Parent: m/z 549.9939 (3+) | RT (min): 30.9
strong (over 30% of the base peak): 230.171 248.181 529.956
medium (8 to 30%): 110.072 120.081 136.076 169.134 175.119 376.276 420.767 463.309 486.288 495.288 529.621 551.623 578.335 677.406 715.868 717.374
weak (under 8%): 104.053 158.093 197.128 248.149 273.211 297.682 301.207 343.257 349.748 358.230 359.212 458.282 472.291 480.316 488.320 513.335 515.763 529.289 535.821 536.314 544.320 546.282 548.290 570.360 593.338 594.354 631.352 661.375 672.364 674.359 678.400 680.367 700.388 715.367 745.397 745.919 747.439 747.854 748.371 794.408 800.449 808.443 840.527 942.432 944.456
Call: [+229.1629]-RGLAVNMVDSK[+229.1629], probability 99%
PTMs: a TMT 6/10/11-plex tag on the N-terminus and a TMT 6/10/11-plex tag on K11; Theoretical neutral mass: 1646.9544 Da; Error: +3.3 ppm; Measured neutral mass: 1646.960 Da
Fragment matches:
376.276 → y1+
463.309 → y2+
578.335 → y3+
677.406 → y4+
808.443 → y5+
840.527 → b6+
420.767 → b6++
486.288 → b7++
535.821 → b8++
593.338 → b9++
544.320 → precursor-NH3+++
104.053 → Imm-M
230.171 → cleaved tag

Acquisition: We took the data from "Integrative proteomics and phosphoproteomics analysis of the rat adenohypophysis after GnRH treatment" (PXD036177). Taxon: Rattus norvegicus. Sample conditions: material: adenohypophysis; multiplexed conditions: negative control and GnRH (gonadorelin) treated. The digesting enzyme was trypsin. Instrument: Q Exactive HF; fragmentation: HCD.